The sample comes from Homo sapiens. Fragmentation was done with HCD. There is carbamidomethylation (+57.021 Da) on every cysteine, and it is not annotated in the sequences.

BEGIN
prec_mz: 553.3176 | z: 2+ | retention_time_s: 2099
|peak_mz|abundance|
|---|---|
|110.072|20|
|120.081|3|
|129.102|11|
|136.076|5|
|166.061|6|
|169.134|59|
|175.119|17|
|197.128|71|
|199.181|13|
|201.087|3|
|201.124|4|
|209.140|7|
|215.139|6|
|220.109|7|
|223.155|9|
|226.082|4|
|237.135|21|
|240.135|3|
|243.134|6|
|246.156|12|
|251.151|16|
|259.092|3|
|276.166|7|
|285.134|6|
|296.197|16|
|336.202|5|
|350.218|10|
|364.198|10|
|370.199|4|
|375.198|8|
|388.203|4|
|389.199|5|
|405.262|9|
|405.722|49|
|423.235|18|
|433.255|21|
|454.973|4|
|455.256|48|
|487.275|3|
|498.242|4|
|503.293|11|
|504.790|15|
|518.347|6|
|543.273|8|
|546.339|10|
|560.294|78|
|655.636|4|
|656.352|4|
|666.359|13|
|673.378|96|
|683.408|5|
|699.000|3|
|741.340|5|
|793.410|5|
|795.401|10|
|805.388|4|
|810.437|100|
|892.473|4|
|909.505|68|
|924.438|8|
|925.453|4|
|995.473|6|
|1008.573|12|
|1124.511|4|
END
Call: PVVHLHFTR
Est. probability: 0.99
PTMs: none
Molecular formula: C52H80N16O11
Calculated monoisotopic mass: 1104.6192 Da
Share of listed intensity explained: 80%
Bond coverage: 8 of 8
Source protein: Transcription initiation factor TFIID subunit 5 (TAF5, Q15542)
Protein's organism: Homo sapiens
Observed mass: 1104.621 Da
Residues whose order the peaks leave open: none
Peak labels: 110.072 is Imm-H; 120.081 is Imm-F; 169.134 is a(2); 175.119 is y(1); 197.128 is b(2); 209.140 is VH-CO internal; 223.155 is HL-CO internal; 237.135 is VH internal; 251.151 is HL internal; 276.166 is y(2); 285.134 is HF internal; 296.197 is b(3); 336.202 is VVH internal; 350.218 is VHL internal; 405.262 is a(4); 405.722 is y(6)++; 423.235 is y(3); 433.255 is b(4); 455.256 is y(7)++; 487.275 is VHLH internal; 504.790 is y(8)++; 518.347 is a(5); 543.273 is y(4)-NH3; 546.339 is b(5); 560.294 is y(4); 656.352 is y(5)-NH3; 673.378 is y(5); 793.410 is y(6)-NH3; 810.437 is y(6); 892.473 is y(7)-NH3; 909.505 is y(7); 1008.573 is y(8)